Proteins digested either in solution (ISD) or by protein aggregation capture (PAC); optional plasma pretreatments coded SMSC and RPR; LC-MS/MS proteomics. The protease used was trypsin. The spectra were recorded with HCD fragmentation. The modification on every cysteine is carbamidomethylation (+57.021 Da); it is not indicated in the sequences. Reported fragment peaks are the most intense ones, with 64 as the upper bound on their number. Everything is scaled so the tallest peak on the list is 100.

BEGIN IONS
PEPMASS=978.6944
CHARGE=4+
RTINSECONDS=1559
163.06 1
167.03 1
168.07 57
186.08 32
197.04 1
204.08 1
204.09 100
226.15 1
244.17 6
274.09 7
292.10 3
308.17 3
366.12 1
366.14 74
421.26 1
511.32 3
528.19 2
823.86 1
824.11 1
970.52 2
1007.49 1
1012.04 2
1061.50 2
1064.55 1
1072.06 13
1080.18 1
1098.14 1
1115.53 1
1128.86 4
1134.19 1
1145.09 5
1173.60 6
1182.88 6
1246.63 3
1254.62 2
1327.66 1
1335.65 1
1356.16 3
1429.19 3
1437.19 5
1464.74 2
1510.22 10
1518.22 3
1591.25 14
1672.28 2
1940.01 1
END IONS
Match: none found
Precursor neutral mass: 3910.748 Da